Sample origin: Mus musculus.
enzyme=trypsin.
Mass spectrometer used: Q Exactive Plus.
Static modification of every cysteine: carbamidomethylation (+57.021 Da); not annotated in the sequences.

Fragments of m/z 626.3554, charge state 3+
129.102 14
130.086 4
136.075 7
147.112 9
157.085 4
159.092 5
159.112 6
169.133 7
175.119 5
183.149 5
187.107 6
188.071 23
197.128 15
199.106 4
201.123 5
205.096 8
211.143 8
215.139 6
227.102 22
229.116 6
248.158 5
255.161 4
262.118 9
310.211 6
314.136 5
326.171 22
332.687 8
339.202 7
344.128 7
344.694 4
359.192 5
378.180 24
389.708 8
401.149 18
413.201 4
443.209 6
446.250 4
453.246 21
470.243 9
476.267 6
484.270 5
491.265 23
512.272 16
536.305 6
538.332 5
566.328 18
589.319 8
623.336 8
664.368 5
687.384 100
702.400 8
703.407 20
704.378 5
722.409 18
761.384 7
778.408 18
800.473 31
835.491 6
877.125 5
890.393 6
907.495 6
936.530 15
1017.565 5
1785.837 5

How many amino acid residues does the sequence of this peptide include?
It has 17 residues.

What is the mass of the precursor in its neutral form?
1876.044 Da, where the mass equals 3 times (m/z − 1.00728).

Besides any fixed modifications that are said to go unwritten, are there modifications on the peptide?
No modifications to list.

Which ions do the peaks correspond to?
129.10 [y(1)-H2O] | 130.09 [y(1)-NH3] | 147.11 [y(1)] | 159.11 [a(2)] | 187.11 [b(2)] | 201.12 [y(2)-NH3] | 310.21 [internal VPL] | 314.14 [internal SPE] | 326.17 [internal PEV] | 339.20 [internal PLQ] | 378.18 [y(3)] | 413.20 [b(4)] | 453.25 [internal PLQN] | 470.24 [internal PVIC] | 491.27 [y(4)] | 512.27 [b(5)] | 536.31 [internal PEVPL] | 566.33 [internal PLQNI] | 664.37 [internal PEVPLQ] | 687.38 [y(6)] | 722.41 [b(7)] | 800.47 [y(7)]

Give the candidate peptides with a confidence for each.
1. VSPEVPLQNILPVICAK (confidence 99%)

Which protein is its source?
Protein cordon-bleu (Cobl, Q5NBX1), residues 171 to 187.

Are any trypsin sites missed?
Zero missed sites.